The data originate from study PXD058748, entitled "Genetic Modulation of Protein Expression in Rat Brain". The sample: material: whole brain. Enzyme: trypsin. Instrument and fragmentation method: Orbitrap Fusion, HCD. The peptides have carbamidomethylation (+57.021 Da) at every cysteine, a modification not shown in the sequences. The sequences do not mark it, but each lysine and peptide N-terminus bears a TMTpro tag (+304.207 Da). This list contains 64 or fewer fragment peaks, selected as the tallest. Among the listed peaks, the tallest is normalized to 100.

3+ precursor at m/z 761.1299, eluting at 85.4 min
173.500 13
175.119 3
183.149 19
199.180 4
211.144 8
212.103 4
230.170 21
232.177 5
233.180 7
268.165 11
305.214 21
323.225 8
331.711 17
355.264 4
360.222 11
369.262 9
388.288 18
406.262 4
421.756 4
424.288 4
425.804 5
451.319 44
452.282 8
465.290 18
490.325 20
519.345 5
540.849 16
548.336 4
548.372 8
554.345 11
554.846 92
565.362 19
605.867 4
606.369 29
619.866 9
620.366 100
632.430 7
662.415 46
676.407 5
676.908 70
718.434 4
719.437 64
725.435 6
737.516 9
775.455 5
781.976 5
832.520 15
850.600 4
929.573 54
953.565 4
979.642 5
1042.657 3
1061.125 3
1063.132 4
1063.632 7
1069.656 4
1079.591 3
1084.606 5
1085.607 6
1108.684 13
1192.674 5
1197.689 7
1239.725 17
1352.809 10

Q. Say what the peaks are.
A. 451.319 y1 +K, 565.362 y2 +N, 662.415 y3 +P, 331.711 y3^2, 719.437 y4 +G, 360.222 y4^2, 832.520 y5 +L, 929.573 y6 +P, 465.290 y6^2, 1042.657 y7 +L, 737.516 b1 +K, 369.262 b1^2, 850.600 b2 +I, 425.804 b2^2, 979.642 b3 +E, 490.325 b3^2, 1108.684 b4 +E, 554.846 b4^2, 1239.725 b5 +M, 620.366 b5^2, 1352.809 b6 +L, 676.908 b6^2, 725.435 b7^2 +P, 781.976 b8^2 +L, 548.336 y2-NH3, 183.149 internal-LP-CO, 211.144 internal-LP, 212.103 internal-PN, 268.165 internal-PLG, 305.214 intact tag

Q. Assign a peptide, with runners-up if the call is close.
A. KIEEMLPLGPNK
How sure: 99%

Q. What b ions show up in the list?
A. b1, b2, b3, b4, b5, b6, b7 and b8.

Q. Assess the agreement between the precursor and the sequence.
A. m/z (calc) = 761.1305; error = -0.8 ppm.

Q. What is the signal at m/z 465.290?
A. At m/z 465.290: y6^2, corresponding to the last 6 residues (PLGPNK), charge 2+.

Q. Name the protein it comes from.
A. Constitutive coactivator of peroxisome proliferator-activated receptor gamma (Fam120b, A0A0G2K8J8), residues 283 to 294; it is shared, with other genes numbering 1.